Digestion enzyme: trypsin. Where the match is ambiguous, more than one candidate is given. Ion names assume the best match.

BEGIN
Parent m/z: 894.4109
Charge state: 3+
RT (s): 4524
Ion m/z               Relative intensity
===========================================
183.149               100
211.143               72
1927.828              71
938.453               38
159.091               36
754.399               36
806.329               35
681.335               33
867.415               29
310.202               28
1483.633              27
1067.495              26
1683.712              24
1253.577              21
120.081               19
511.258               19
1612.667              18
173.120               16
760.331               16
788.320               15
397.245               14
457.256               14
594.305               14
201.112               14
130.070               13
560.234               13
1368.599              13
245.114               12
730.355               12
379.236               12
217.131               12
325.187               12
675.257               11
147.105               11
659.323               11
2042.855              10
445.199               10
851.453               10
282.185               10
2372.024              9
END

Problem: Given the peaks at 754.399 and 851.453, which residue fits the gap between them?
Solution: The step is 97.054; proline (P) has residue mass 97.053 and matches it.

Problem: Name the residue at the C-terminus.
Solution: That is lysine (K).

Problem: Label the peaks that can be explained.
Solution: 594.305 -> y(4); 681.335 -> y(5) +S; 867.415 -> y(6) +W; 938.453 -> y(7) +A; 1067.495 -> y(8) +E; 1253.577 -> y(9) +W; 1368.599 -> y(10) +D; 1483.633 -> y(11) +D; 1612.667 -> y(12) +E; 1683.712 -> y(13) +A; 1927.828 -> y(15) +PF; 2042.855 -> y(16) +D; 211.143 -> b(2) +PI; 397.245 -> b(4) +VS; 754.399 -> b(7) +IED; 851.453 -> b(8) +P; 379.236 -> b(4)-18; 183.149 -> a(2); 560.234 -> int PFAED; 675.257 -> int PFAEDD; 120.081 -> immonium F; 159.091 -> immonium W

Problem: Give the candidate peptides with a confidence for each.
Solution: PIVSIEDPFAEDDWEAWSHFYK
How sure: 99%

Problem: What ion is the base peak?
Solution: It is a(2) at m/z 183.149: the first 2 residues (PI), charge 1+, minus CO.

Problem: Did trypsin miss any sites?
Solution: No site was missed.

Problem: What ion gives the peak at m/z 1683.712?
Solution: The ion y(13) gives the peak at m/z 1683.712; it corresponds to the last 13 residues (AEDDWEAWSHFYK), charge 1+.